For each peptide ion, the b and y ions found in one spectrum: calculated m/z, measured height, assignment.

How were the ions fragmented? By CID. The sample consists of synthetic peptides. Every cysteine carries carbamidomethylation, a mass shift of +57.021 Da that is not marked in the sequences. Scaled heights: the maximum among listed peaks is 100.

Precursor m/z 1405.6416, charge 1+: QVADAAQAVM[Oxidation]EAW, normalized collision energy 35
552.212 / 3 "y4+"
556.273 / 5 "b6+"
651.281 / 2 "y5+"
684.331 / 4 "b7+"
722.318 / 3 "y6+"
755.368 / 10 "b8+"
850.376 / 11 "y7+"
854.437 / 20 "b9+"
921.413 / 7 "y8+"
992.451 / 4 "y9+"
1001.472 / 13 "b10+"
1107.478 / 3 "y10+"
1130.515 / 33 "b11+"
1178.515 / 7 "y11+"
1201.552 / 100 "b12+"

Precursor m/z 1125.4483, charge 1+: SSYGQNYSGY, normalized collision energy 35
326.135 / 1 "y3+"
395.156 / 1 "b4+"
489.198 / 3 "y4+"
523.215 / 9 "b5+"
603.241 / 25 "y5+"
637.258 / 22 "b6+"
731.299 / 12 "y6+"
788.321 / 41 "y7+"
800.321 / 78 "b7+"
887.353 / 48 "b8+"
944.374 / 35 "b9+"
951.384 / 100 "y8+"
1038.416 / 3 "y9+"

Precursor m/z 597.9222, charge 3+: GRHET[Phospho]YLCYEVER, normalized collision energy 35
175.119 / 3 "y1+"
214.130 / 1 "b2+"
240.619 / 5 "b4++"
304.162 / 7 "y2+"
331.126 / 3 "b5++"
348.172 / 6 "y5++"
351.189 / 6 "b3+"
403.230 / 23 "y3+"
412.658 / 6 "b6++"
428.187 / 29 "y6++"
469.200 / 46 "b7++"
480.231 / 7 "b4+"
484.729 / 10 "y7++"
532.273 / 42 "y4+"
549.215 / 64 "b8++"
630.747 / 11 "b9++"
656.768 / 2 "y9++"
661.245 / 1 "b5+"
695.336 / 100 "y5+"
721.289 / 2 "y10++"
744.802 / 8 "b11++"
789.818 / 3 "y11++"
809.324 / 6 "b12++"
824.309 / 10 "b6+"
855.367 / 68 "y6+"
937.393 / 15 "b7+"
968.451 / 7 "y7+"
1097.423 / 3 "b8+"
1131.514 / 1 "y8+"

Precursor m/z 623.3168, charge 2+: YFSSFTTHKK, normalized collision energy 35
275.208 / 5 "y2+"
311.139 / 18 "b2+"
381.219 / 2 "y6++"
398.171 / 6 "b3+"
412.267 / 5 "y3+"
424.735 / 2 "y7++"
468.251 / 41 "y8++"
513.314 / 8 "y4+"
541.785 / 23 "y9++"
550.264 / 3 "b9++"
614.362 / 100 "y5+"
761.430 / 15 "y6+"
848.462 / 22 "y7+"
935.495 / 83 "y8+"
971.426 / 7 "b8+"
1082.563 / 3 "y9+"
1099.521 / 20 "b9+"

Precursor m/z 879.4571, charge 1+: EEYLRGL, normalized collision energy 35
259.092 / 1 "b2+"
345.224 / 2 "y3+"
422.156 / 6 "b3+"
458.309 / 2 "y4+"
535.240 / 3 "b4+"
621.372 / 100 "y5+"
691.341 / 64 "b5+"
748.362 / 29 "b6+"
750.414 / 67 "y6+"

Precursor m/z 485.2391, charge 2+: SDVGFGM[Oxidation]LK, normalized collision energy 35
147.113 / 11 "y1+"
203.066 / 14 "b2+"
260.197 / 11 "y2+"
302.135 / 21 "b3+"
359.156 / 11 "b4+"
384.210 / 64 "y7++"
407.232 / 7 "y3+"
441.723 / 4 "y8++"
464.254 / 54 "y4+"
506.225 / 21 "b5+"
611.322 / 25 "y5+"
668.344 / 100 "y6+"
767.412 / 39 "y7+"
823.365 / 11 "b8+"

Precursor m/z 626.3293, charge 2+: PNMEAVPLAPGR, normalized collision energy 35
212.103 / 5 "b2+"
329.193 / 18 "y3+"
343.143 / 5 "b3+"
400.230 / 6 "y4+"
455.261 / 3 "y9++"
472.186 / 12 "b4+"
513.314 / 2 "y5+"
543.223 / 13 "b5+"
610.367 / 100 "y6+"
642.292 / 41 "b6+"
709.436 / 13 "y7+"
780.473 / 15 "y8+"
852.428 / 5 "b8+"
909.515 / 7 "y9+"
923.466 / 15 "b9+"
1040.556 / 8 "y10+"

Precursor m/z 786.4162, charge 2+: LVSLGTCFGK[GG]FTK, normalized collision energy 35
248.160 / 2 "y2+"
300.192 / 5 "b3+"
395.229 / 19 "y3+"
413.276 / 3 "b4+"
421.232 / 1 "y6++"
470.297 / 3 "b5+"
501.247 / 4 "y7++"
551.771 / 5 "y8++"
571.345 / 11 "b6+"
580.282 / 15 "y9++"
589.305 / 1 "b10++"
637.367 / 28 "y4+"
662.840 / 6 "b11++"
680.340 / 100 "y11++"
694.388 / 20 "y5+"
713.363 / 13 "b12++"
729.874 / 30 "y12++"
731.376 / 6 "b7+"
841.457 / 16 "y6+"
878.444 / 4 "b8+"
935.466 / 2 "b9+"
1001.487 / 17 "y7+"
1102.535 / 16 "y8+"
1159.556 / 36 "y9+"
1177.603 / 9 "b10+"
1272.641 / 4 "y10+"
1324.672 / 3 "b11+"
1359.673 / 8 "y11+"
1425.719 / 5 "b12+"

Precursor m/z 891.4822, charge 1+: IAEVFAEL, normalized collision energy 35
314.171 / 2 "b3+"
413.239 / 3 "b4+"
479.250 / 8 "y4+"
560.308 / 16 "b5+"
578.318 / 5 "y5+"
631.345 / 35 "b6+"
707.361 / 3 "y6+"
760.388 / 100 "b7+"

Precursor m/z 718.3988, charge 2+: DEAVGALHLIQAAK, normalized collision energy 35
218.150 / 2 "y2+"
245.077 / 10 "b2+"
289.187 / 5 "y3+"
316.114 / 22 "b3+"
390.740 / 2 "y7++"
397.196 / 2 "b8++"
415.182 / 8 "b4+"
417.246 / 11 "y4+"
447.282 / 2 "y8++"
472.204 / 3 "b5+"
482.801 / 2 "y9++"
510.280 / 2 "b10++"
511.311 / 18 "y10++"
530.330 / 16 "y5+"
543.241 / 10 "b6+"
560.846 / 28 "y11++"
574.309 / 8 "b11++"
596.364 / 39 "y12++"
609.828 / 9 "b12++"
643.414 / 24 "y6+"
645.346 / 7 "b13++"
656.325 / 11 "b7+"
660.885 / 46 "y13++"
780.473 / 60 "y7+"
793.384 / 17 "b8+"
893.557 / 36 "y8+"
906.468 / 18 "b9+"
964.594 / 18 "y9+"
1019.552 / 21 "b10+"
1021.615 / 100 "y10+"
1120.684 / 11 "y11+"
1147.611 / 11 "b11+"
1191.721 / 3 "y12+"
1218.648 / 9 "b12+"
1289.685 / 16 "b13+"

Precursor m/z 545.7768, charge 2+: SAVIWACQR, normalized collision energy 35
159.076 / 2 "b2+"
175.119 / 2 "y1+"
258.145 / 35 "b3+"
303.178 / 4 "y2+"
360.666 / 2 "y5++"
371.229 / 32 "b4+"
417.208 / 15 "y6++"
463.208 / 26 "y3+"
466.742 / 26 "y7++"
502.261 / 2 "y8++"
534.245 / 41 "y4+"
557.308 / 13 "b5+"
628.345 / 15 "b6+"
720.325 / 100 "y5+"
788.376 / 3 "b7+"
833.409 / 40 "y6+"
916.435 / 4 "b8+"
932.477 / 4 "y7+"